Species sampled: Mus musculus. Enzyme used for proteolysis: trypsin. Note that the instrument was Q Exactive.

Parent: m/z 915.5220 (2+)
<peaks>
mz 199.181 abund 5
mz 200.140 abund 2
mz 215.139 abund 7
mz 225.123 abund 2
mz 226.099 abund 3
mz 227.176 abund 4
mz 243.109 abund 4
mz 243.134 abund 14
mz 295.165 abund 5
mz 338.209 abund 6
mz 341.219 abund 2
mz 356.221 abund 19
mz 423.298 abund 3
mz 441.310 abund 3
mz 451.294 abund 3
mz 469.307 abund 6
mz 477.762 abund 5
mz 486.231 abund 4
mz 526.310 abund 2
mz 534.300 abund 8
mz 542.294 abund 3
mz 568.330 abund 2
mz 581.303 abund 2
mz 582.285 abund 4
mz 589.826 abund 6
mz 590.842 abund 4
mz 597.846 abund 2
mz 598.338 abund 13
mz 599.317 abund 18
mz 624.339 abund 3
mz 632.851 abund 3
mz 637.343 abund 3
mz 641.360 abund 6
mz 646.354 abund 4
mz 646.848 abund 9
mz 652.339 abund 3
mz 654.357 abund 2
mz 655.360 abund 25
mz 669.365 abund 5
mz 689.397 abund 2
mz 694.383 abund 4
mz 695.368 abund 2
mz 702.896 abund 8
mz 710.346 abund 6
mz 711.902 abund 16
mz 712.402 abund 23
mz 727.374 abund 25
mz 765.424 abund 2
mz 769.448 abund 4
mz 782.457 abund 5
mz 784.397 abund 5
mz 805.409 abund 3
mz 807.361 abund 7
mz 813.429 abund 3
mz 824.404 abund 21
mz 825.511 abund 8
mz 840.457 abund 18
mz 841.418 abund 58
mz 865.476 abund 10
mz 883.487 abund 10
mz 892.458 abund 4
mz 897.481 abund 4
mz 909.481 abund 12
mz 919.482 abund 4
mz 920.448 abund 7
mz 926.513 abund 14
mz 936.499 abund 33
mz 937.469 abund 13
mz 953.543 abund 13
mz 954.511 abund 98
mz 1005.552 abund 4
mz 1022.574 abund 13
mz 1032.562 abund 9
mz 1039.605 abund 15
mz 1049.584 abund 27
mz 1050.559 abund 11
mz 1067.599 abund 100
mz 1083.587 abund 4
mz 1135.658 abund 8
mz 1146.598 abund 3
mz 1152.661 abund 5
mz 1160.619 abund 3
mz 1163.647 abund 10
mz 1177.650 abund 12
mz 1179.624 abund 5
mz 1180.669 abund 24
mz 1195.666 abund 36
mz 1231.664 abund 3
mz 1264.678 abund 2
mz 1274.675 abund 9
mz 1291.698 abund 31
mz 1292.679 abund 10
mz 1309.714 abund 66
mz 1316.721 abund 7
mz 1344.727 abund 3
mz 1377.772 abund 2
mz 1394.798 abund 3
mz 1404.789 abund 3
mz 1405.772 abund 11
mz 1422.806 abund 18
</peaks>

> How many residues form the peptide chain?
16 residues.

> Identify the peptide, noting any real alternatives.
  ELLIGDKNALQNIILY - 0.99

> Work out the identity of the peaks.
295.17 -> y2; 243.13 -> b2; 356.22 -> b3; 469.31 -> b4; 641.36 -> b6; 769.45 -> b7; 883.49 -> b8; 954.51 -> b9; 477.76 -> b9^2; 1067.60 -> b10; 534.30 -> b10^2; 1195.67 -> b11; 598.34 -> b11^2; 1309.71 -> b12; 655.36 -> b12^2; 1422.81 -> b13; 711.90 -> b13^2; 1344.73 -> y12-17; 225.12 -> b2-18; 338.21 -> b3-18; 451.29 -> b4-18; 865.48 -> b8-18; 1049.58 -> b10-18; 1177.65 -> b11-18; 589.83 -> b11-17^2; 1291.70 -> b12-18; 1292.68 -> b12-17; 646.35 -> b12-18^2; 646.85 -> b12-17^2; 1404.79 -> b13-18; 1405.77 -> b13-17; 702.90 -> b13-18^2; 215.14 -> a2; 441.31 -> a4; 1394.80 -> a13; 199.18 -> internal LL-28; 227.18 -> internal LL; 243.11 -> internal QN; 341.22 -> internal NII; 712.40 -> b13^2 M+1

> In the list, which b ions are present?
b2, b3, b4, b6, b7, b8, b9, b10, b11, b12 and b13.

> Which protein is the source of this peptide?
Periostin (Postn, Q62009), residues 552 to 567.

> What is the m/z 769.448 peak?
mz=769.448; ion=b7; description=the first 7 residues (ELLIGDK), charge 1+

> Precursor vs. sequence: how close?
Theoretical m/z 915.5222; mass error -0.2 ppm.